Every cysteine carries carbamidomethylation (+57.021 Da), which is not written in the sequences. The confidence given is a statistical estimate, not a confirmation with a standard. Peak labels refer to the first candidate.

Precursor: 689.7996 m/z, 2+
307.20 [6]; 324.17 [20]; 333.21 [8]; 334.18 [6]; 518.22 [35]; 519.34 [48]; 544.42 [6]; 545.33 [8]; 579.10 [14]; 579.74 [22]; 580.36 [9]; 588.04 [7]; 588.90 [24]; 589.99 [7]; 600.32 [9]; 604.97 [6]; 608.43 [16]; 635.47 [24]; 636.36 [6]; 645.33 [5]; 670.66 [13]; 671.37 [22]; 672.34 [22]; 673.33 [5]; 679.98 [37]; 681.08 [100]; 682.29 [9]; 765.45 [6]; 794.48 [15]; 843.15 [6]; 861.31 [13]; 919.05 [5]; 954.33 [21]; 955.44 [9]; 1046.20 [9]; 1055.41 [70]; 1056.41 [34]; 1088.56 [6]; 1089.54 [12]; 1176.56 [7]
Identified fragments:
m/z 333.21: y2+ +WK
m/z 518.22: y4+ +GQ
m/z 794.48: y6+ +LY
m/z 954.33: y7+ +C
m/z 1055.41: y8+ +T
m/z 608.43: y9++ +C
m/z 324.17: b2+ +YC
m/z 861.31: b6+
m/z 1046.20: b8+ +GQ
m/z 519.34: y8-H2O++
m/z 843.15: b6-H2O+
m/z 955.44: y7+ 13C
m/z 1056.41: y8+ 13C
Call: YCTCLYGQWK
Estimated confidence: 99%
Other possibilities: nothing close
Mods: only the fixed ones | Formula: C62H87N15O17S2 | Calculated mass: 1377.5846 Da | Matched intensity: 43% | Cleavages seen: 6 of 9 | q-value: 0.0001 | Protein: Calpain-9 (CGI_10003594, K1PJ80) | Protein positions: 387-396 | Species: Magallana gigas | Neutral mass: 1377.585 Da

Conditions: The origin of the sample is Magallana gigas. Conditions of this sample: material: gill mitochondria; extract: phosphoprotein-enriched mitochondrial proteins. Proteins were proteolysed with trypsin. Fragment masses are of low resolution, good to about 0.5 m/z.